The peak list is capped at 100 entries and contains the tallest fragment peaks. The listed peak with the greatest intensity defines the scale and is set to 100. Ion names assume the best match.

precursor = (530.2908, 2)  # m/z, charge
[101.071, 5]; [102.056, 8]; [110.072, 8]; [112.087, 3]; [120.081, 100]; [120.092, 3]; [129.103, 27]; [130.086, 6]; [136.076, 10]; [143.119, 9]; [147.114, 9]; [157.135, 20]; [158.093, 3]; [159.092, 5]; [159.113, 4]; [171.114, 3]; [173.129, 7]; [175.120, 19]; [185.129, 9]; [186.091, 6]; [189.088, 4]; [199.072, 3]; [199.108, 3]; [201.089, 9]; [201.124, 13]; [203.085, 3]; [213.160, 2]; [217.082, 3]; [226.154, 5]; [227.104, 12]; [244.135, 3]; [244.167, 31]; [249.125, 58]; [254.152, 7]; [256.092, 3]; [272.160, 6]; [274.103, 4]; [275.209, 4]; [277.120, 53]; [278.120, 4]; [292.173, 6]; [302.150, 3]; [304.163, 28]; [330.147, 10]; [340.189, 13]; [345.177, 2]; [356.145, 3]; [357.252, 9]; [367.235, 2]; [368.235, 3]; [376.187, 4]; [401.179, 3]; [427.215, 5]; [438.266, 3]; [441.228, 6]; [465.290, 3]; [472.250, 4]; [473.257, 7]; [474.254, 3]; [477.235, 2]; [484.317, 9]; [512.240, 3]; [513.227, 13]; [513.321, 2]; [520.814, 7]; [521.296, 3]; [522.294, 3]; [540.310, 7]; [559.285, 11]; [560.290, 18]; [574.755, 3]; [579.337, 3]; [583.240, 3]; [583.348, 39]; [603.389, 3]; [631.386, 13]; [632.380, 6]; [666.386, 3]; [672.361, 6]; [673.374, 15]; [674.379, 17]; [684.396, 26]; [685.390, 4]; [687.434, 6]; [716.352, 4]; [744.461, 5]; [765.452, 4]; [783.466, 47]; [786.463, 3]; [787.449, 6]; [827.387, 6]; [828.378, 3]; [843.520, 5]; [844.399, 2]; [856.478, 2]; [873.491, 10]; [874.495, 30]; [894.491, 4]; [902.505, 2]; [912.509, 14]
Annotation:
* 102.056 = immonium E
* 120.081 = immonium F
* 129.103 = y1-H2O
* 130.086 = y1-NH3
* 147.114 = y1
* 171.114 = int TP-CO
* 173.129 = int VT-CO
* 199.108 = int TP
* 201.124 = int VT
* 226.154 = y2-H2O
* 227.104 = int PE
* 244.167 = y2
* 249.125 = a2
* 277.120 = b2
* 340.189 = int PEL
* 357.252 = y3
* 376.187 = b3
* 477.235 = b4
* 583.348 = y5
* 666.386 = y6-H2O
* 684.396 = y6
* 765.452 = y7-H2O
* 783.466 = y7
* 894.491 = y8-H2O
* 912.509 = y8
Suggested sequence: FEVTPELPK [high, 99%]
Calculated mass: 1058.5648 Da
Precursor mass error: +2.1 ppm
Cleavages seen: 7 of 8
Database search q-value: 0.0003
Source protein: Cytochrome C (C3Y92_18545, A0A4P6I522)
Protein positions: 30-38
Order taken from the database: P5-E6

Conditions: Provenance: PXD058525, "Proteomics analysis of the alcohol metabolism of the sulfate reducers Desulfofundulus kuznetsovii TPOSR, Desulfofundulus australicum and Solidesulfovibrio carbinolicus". Conditions of this sample: material: cells; genotype: wild type; treatment: electron donor: methanol; dose: 20 mM; medium: sulfate basal medium with cobalt and vitamin B12; time: mid-exponential phase. Peptides were generated by digestion with trypsin. The instrument was Orbitrap Exploris 480, and the fragmentation method was HCD.